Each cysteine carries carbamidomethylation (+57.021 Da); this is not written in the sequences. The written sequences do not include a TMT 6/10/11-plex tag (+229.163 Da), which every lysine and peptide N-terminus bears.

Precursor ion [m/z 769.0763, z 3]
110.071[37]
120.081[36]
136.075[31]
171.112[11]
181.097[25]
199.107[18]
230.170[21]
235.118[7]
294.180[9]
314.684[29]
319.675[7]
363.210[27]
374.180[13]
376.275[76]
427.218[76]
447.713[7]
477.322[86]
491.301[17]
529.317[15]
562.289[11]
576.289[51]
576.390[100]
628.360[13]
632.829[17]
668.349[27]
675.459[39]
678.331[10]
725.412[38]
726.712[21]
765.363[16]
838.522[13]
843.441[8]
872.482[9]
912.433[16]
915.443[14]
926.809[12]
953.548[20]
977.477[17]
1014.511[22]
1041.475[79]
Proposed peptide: ETM[Oxidation]ASFEPTIDYVVTK (confidence 0.99)
Mods: oxidation on M3 | Calculated mass: 2304.1965 Da | Precursor mass error: +4.6 ppm | Bond coverage: 10 of 15 | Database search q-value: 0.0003 | Source protein: Carbamoyl phosphate synthase large chain (carB, A0ABX6NID7) | Neutral mass: 2304.207 Da
Marked peaks:
  376.275 y1
  477.322 y2
  576.390 y3
  675.459 y4
  838.522 y5
  953.548 y6
  678.331 b4
  765.363 b5
  912.433 b6
  1041.475 b7
  977.477 b7-CH4SO
  171.112 int(PT-CO)
  181.097 int(PT-H2O)
  199.107 int(PT)
  427.218 int(PTID)
  120.081 imm. F
  136.075 imm. Y
  230.170 tag ion

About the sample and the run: Species sampled: Oceanidesulfovibrio marinus. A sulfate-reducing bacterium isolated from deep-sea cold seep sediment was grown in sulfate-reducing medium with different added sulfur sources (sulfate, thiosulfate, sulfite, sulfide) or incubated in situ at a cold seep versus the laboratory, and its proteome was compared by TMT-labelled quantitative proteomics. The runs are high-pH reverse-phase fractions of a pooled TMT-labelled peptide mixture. Experimental condition: run type: fraction series; strain: CS1; material: cells. Protease for the digest: trypsin. Instrument = Q Exactive Plus; fragmentation = HCD.